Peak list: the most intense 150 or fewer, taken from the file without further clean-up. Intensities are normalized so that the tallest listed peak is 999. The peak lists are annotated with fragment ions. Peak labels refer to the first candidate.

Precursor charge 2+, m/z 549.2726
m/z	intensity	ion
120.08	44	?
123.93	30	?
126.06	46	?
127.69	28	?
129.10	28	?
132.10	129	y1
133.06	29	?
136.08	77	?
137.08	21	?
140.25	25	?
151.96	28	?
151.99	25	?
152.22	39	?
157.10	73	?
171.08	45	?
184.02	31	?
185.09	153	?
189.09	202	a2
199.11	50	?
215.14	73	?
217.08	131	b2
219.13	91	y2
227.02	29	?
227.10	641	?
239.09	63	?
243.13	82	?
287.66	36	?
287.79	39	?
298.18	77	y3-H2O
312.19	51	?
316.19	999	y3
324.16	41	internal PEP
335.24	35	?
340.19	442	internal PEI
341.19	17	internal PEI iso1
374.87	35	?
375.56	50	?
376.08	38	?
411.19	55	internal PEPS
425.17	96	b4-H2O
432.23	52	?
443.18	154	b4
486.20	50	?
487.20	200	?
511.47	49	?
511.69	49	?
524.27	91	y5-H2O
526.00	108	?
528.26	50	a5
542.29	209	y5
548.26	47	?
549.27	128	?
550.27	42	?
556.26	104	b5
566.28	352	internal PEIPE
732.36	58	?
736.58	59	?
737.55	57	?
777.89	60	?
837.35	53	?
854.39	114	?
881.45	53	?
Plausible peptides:
1. SEPEIPEPSL	firm, 99%
Calculated monoisotopic mass: 1096.5288 Da; Bonds covered: 6 of 9; From protein: Tastin (TROAP, Q12815); Residues: 529-538

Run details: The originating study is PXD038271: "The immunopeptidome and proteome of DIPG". The sample comes from Homo sapiens. Sample preparation did not include digestion with a protease.